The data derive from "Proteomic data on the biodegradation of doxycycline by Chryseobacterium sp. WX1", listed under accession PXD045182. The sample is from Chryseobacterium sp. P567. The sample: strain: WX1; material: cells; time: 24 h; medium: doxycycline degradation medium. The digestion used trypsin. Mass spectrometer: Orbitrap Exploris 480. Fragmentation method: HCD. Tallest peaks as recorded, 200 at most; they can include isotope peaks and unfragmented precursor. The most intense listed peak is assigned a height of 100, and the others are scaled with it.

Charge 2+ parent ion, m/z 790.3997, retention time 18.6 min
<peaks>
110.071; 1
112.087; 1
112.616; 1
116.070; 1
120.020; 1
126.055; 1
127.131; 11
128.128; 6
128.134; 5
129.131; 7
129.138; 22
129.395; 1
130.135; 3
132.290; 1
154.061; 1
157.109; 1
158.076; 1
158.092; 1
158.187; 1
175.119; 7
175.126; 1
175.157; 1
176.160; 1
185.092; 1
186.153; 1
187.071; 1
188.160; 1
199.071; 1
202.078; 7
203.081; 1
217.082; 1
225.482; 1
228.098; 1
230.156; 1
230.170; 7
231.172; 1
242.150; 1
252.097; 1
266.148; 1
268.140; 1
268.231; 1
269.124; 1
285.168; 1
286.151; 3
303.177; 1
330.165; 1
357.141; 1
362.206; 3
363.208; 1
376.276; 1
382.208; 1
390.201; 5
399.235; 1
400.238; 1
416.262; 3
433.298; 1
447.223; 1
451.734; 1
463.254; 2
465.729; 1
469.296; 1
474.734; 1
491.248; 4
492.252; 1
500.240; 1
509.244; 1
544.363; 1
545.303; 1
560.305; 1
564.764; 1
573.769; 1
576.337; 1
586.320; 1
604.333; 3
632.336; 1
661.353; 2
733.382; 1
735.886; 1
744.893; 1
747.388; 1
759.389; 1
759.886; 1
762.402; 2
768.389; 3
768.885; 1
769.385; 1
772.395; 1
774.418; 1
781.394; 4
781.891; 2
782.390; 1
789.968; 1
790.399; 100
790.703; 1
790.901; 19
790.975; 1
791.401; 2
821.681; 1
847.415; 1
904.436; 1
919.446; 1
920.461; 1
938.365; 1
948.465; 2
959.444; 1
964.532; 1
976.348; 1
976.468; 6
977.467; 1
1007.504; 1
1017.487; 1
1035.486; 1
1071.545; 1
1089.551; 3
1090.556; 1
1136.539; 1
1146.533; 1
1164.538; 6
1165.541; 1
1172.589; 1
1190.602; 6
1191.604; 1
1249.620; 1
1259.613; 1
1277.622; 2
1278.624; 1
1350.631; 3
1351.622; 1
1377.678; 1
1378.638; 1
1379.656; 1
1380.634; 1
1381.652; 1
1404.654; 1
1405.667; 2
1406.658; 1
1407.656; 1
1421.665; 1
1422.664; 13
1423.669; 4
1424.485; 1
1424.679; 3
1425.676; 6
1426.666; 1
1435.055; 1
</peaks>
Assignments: 175.12 y_1; 303.18 y_2; 416.26 y_3; 545.30 y_4; 632.34 y_5; 733.38 y_6; 919.45 y_8; 976.47 y_9; 1089.55 y_10; 1190.60 y_11; 390.20 b_1; 491.25 b_2; 604.33 b_3; 661.35 b_4; 847.42 b_6; 948.47 b_7; 1164.54 b_9; 1277.62 b_10; 157.11 y_1-H2O; 158.09 y_1-NH3; 285.17 y_2-H2O; 286.15 y_2-NH3; 399.24 y_3-NH3; 959.44 y_9-NH3; 1071.55 y_10-H2O; 1172.59 y_11-H2O; 586.32 b_3-H2O; 1017.49 b_8-H2O; 1146.53 b_9-H2O; 1259.61 b_10-H2O; 362.21 a_1; 463.25 a_2; 576.34 a_3; 1136.54 a_9; 1249.62 a_10; 781.39 parent-H2O²⁺; 790.40 parent²⁺; 187.07 internal GE; 199.07 internal SE-H2O; 217.08 internal SE; 242.15 internal IQ; 330.17 internal SEI; 112.09 immonium R-NH3; 230.17 whole tag; 127.13 tag reporter; 128.13 tag reporter; 128.13 tag reporter; 129.13 tag reporter; 129.14 tag reporter; 130.14 tag reporter; 231.17 whole tag iso1; 363.21 a_1 iso1; 400.24 y_3-NH3 iso1; 492.25 b_2 iso1; 781.89 parent-H2O²⁺ iso1; 782.39 parent-H2O²⁺ iso2; 790.90 parent²⁺ iso1; 791.40 parent²⁺ iso2; 977.47 y_9 iso1; 1090.56 y_10 iso1; 1165.54 b_9 iso1; 1191.60 y_11 iso1; 1278.62 b_10 iso1
Peptide call: [TMT6plex]-C[Carbamidomethyl]TIGEGTSEIQR
Conf.: confident, 99%
Modified residues: a TMT 6/10/11-plex tag on the N-terminus and carbamidomethylation on C1
Formula: C61[13C]4H111N18[15N]O24S
Theoretical neutral mass: 1578.7875 Da
Share of listed intensity explained: 77%
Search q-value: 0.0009